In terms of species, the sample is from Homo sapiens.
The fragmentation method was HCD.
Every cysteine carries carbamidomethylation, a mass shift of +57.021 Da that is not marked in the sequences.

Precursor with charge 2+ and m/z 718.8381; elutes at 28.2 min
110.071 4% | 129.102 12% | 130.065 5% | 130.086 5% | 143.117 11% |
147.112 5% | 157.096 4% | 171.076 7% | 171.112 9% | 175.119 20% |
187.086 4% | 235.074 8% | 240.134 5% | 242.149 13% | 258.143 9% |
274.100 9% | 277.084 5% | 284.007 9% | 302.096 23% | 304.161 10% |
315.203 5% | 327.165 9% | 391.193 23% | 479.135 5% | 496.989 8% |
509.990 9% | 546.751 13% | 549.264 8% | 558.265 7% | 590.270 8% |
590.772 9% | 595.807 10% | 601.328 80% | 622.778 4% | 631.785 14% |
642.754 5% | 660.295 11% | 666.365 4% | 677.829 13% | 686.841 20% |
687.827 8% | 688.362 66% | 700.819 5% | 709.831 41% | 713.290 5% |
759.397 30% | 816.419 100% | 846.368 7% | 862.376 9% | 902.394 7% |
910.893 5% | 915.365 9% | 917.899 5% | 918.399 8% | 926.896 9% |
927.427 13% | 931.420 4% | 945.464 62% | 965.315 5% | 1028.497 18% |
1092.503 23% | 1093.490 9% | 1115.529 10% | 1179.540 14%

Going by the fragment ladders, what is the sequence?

Precursor neutral mass is 1435.662 Da (m/z 718.8381, charge state 2+).

Reading from the C-terminal end, the y series starts at water plus a proton (19.018):
y1 175.119: +156.101 = R
y2 304.161: +129.042 = E
y3 391.193: +87.032 = S
y5 601.328: +210.135 = a mass that would fit L/I + P
y6 688.362: +87.034 = S
y7 759.397: +71.035 = A
y8 816.419: +57.022 = G
y9 945.464: +129.045 = E
y10 1092.503: +147.039 = M(+15.99)
y11 1179.540: +87.037 = S
MH+ - last y ion: 257.13 = a mass that would fit A + W, or E + K, or R + T

The b ladder begins at 1.007 (a proton) and is read from the N-terminus:
b? 157.096: +156.089 = a mass that would fit R, or G + V
b? 258.143: +101.047 = T

Result: {156.089}TSM(+15.99)EGAS{210.135}SER, incomplete where a mass is shown.

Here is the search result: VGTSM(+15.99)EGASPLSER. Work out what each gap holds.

Gap 156.089 -> VG (156.090)
Gap 210.135 -> PL (210.137)
Its calculated mass is 1435.661 Da, and the precursor gives 1435.662.

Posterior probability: 99%
What each peak is: y1 175.119, y2 304.161, y3 391.193, y5 601.328, y6 688.362, y7 759.397, y8 816.419, y9 945.464, y10 1092.503, y10++ 546.751, y11 1179.540, y11++ 590.270, b2 157.096, b3 258.143, y10-CH4SO 1028.497, y11-CH4SO 1115.529, y11-CH4SO++ 558.265, y12-H2O++ 631.785, y13-H2O++ 660.295, b3-H2O 240.134, b4-H2O 327.165, a2 129.102, precursor-CH4SO++ 686.841, precursor-H2O++ 709.831, SM(+15.99) internal 235.074, M(+15.99)E internal 277.084, y11++ isotope 590.772